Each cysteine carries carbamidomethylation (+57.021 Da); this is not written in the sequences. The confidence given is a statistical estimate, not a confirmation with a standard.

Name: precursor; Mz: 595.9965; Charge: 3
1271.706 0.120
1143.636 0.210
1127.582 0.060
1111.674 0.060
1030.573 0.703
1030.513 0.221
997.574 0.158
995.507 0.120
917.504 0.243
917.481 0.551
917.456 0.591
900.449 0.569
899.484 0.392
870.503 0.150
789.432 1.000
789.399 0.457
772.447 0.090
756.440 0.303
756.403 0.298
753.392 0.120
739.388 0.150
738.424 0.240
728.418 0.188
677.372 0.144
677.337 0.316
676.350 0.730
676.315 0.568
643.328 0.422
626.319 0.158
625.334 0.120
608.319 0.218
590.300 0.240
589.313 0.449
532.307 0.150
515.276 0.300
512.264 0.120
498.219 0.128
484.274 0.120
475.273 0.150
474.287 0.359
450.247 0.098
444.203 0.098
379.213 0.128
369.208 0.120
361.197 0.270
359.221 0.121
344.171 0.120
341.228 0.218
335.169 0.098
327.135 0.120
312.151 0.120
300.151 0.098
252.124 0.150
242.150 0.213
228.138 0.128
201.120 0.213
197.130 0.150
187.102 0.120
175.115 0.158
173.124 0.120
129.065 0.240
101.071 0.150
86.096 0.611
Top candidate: LSSVQQILQLSDLWR
Probability: 0.99
Not ruled out: -
Elemental formula: C80H132N22O24; Explained intensity: 51%; Bond coverage: 10 of 14; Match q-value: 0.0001; Organism: Homo sapiens
Peak annotations: 86.096 immonium L/I; 101.071 immonium Q; 201.120 b2; 242.150 int(QI); 344.171 y2-NH3; 361.197 y2; 369.208 b4-H2O; 450.247 y7-H2O^2; 474.287 y3; 515.276 b5; 589.313 y4; 625.334 b6-H2O; 626.319 b6-NH3; 676.350 y5; 738.424 b7-H2O; 739.388 b7-NH3; 789.432 y6; 899.484 y7-H2O; 900.449 y7-NH3; 917.481 y7; 997.574 b9; 1030.573 y8; 1143.636 y9; 1271.706 y10

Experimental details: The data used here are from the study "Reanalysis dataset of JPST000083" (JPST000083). The sample was obtained from Homo sapiens. Sample conditions: strain: 414C2 induced pluripotent stem cell line; material: cells. Protein cleavage by trypsin. Spectra were acquired on TripleTOF 5600.